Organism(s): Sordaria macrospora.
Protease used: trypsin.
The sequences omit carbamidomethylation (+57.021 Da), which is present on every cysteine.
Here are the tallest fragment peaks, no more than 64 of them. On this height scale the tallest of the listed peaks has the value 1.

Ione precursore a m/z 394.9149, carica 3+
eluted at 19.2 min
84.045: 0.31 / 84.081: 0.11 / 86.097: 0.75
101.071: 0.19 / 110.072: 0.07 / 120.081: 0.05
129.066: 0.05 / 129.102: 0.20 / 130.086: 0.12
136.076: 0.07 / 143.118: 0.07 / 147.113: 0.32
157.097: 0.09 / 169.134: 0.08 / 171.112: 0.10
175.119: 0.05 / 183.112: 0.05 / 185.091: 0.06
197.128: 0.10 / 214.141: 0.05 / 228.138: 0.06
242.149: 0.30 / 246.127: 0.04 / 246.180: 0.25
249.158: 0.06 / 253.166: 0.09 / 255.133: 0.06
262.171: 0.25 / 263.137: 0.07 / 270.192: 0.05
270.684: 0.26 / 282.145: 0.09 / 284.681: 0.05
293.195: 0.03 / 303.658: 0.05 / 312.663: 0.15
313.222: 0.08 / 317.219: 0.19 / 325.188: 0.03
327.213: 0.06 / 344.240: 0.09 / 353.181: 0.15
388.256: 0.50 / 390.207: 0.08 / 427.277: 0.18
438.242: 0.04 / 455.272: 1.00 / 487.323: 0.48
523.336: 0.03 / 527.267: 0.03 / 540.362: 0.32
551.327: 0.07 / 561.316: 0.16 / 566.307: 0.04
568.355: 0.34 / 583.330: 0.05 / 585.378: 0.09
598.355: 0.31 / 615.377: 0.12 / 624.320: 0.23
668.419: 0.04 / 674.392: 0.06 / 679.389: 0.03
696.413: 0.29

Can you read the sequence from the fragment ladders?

Precursor: m/z 394.9149; charge: 3+; neutral mass: 1181.723 Da.

y series (read from the C-terminus; start 19.018, water plus a proton):
y1 147.113: +128.095 = K
y2 246.180: +99.067 = V
y3 317.219: +71.039 = A
y4 388.256: +71.037 = A
y5 487.323: +99.067 = V
y6 615.377: +128.054 = Q
Going from the last y ion to the whole peptide (MH+): 567.35 = an unread stretch

Here is the b series, read from the N-terminus and starting from a proton (1.007):
b2 270.192: +269.185 = a gap that could be L/I + R
b3 327.213: +57.021 = G
b4 455.272: +128.059 = Q
b5 568.355: +113.083 = L/I
b6 696.413: +128.058 = Q

So far the sequence reads <gap 269.185>GQLQVAAVK, with masses in place of the unread parts. Any L could be I.

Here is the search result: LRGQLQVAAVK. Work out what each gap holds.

LR weighs 269.185, for the gap of 269.185.
Peptide mass: 1181.724 Da (calculated).

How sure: 0.99
Assigned peaks: 84.045 imm(Q-NH3), 84.081 imm(K-NH3), 86.097 imm(L/I), 101.071 imm(Q), 129.102 y1-H2O, 130.086 y1-NH3, 143.118 internal VA-CO, 147.113 y1, 171.112 internal VA, 228.138 b4(2+), 242.149 internal QL, 246.180 y2, 253.166 b2-NH3, 270.192 b2, 284.681 b5(2+), 317.219 y3, 327.213 b3, 388.256 y4, 427.277 a4, 438.242 b4-NH3, 455.272 b4, 487.323 y5, 540.362 a5, 551.327 b5-NH3, 568.355 b5, 598.355 y6-NH3, 615.377 y6, 668.419 a6, 679.389 b6-NH3, 696.413 b6